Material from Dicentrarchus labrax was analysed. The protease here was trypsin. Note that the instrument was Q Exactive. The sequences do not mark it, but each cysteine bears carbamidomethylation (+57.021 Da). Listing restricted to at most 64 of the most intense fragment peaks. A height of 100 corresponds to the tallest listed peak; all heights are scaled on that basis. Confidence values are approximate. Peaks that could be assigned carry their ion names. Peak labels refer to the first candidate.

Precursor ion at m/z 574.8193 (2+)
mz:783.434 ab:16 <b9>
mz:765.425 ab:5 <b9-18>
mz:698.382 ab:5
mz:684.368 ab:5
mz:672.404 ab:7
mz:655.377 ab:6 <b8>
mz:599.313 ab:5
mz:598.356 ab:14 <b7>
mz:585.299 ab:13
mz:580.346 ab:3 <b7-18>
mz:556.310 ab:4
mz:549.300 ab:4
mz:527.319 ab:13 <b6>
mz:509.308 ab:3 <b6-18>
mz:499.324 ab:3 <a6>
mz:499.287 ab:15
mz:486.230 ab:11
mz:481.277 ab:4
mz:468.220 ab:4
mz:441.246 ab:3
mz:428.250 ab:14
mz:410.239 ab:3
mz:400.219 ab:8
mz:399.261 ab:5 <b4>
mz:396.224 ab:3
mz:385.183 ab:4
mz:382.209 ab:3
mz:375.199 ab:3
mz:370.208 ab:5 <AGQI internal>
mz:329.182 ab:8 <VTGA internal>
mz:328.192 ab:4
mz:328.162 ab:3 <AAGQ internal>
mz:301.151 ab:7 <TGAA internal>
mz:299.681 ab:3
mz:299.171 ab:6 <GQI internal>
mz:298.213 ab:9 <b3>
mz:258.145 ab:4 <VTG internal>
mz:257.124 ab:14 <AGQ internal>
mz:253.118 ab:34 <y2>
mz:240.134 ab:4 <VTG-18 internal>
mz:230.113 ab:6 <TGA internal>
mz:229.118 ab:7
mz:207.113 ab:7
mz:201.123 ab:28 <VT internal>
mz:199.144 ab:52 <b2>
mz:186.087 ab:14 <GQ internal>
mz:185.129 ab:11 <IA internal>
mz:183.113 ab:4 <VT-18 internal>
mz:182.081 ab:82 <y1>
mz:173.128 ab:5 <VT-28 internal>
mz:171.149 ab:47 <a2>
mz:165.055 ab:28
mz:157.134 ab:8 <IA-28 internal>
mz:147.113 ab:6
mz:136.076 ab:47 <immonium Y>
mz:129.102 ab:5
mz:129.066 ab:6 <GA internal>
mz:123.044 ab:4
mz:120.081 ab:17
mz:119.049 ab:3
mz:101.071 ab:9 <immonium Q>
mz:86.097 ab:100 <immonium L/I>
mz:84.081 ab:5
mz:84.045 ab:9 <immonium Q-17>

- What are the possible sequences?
  #1 VVVTGAAGQIAY, probability 99%

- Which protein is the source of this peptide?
  Malate dehydrogenase (LOC127355049, A0A8C4GJ15), residues 7 to 18.

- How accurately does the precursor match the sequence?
  The computed m/z is 574.8191; the error is therefore +0.3 ppm.